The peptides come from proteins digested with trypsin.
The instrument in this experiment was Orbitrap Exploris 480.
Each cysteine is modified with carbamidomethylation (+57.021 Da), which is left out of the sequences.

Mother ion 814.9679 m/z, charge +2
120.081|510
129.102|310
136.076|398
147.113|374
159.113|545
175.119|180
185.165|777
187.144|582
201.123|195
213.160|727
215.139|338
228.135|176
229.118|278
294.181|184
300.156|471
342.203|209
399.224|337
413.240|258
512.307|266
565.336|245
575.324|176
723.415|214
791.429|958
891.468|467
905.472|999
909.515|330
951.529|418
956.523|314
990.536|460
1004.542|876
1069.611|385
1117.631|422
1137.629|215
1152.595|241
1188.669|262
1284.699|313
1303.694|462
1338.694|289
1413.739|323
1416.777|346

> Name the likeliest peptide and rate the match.
#1 LVLDALVNPEYGVVK - near certain, 99%

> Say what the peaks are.
129.102 [y1-H2O], 136.076 [Imm-Y], 147.113 [y1], 185.165 [a2], 201.123 [LD-CO internal], 213.160 [b2], 229.118 [LD internal], 300.156 [LDA internal], 399.224 [VLDA internal], 413.240 [LDAL internal], 512.307 [b5], 565.336 [y5], 791.429 [y7], 905.472 [y8], 1004.542 [y9], 1117.631 [y10], 1188.669 [y11], 1284.699 [b12], 1303.694 [y12], 1416.777 [y13]

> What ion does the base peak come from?
The peak at m/z 905.472 is the ion y8, which here means the last 8 residues (NPEYGVVK), charge 1+.

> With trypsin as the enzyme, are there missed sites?
No.

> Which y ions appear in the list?
y1, y5, y7, y8, y9, y10, y11, y12 and y13.

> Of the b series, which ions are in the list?
b2, b5 and b12.